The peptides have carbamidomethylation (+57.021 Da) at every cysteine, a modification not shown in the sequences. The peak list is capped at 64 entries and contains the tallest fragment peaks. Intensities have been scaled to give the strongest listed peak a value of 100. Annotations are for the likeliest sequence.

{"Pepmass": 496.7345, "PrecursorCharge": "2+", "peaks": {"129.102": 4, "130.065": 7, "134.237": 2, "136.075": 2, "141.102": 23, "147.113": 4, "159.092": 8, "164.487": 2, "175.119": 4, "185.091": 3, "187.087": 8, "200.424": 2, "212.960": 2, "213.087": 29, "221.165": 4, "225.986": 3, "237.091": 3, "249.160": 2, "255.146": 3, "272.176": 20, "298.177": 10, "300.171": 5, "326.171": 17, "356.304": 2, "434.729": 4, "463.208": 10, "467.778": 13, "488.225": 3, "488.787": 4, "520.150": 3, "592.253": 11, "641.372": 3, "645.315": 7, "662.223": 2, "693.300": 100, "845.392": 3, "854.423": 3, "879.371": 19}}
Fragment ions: [(175.119, "y1 +R"), (463.208, "y3 +CQ"), (592.253, "y4 +E"), (693.300, "y5 +T"), (879.371, "y6 +W"), (300.171, "b2 +LW"), (272.176, "a2"), (488.225, "precursor-NH3++"), (159.092, "imm(W)")]
Rank 1: LWTECQR (confident)
Mods: only the fixed ones | Chemical formula: C42H65N13O13S | Backbone bonds with an ion: 5 of 6 | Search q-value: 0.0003 | Measured neutral mass: 991.454 Da | Order taken from the database: C5-Q6

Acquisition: Species listed for the study: Spodoptera frugiperda and Trichoplusia ni. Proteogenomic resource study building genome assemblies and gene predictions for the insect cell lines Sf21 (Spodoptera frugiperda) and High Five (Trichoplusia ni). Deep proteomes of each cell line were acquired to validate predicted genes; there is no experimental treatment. Sample details: strain: High Five; material: cells; extract: tryptic peptides, high pH reversed-phase prefractionated; method: MaxQuant Andromeda peak list, HCD FTMS. Digestion was done with trypsin. Peaks come from MaxQuant's processed lists, in which most multiply charged fragments are given as 1+.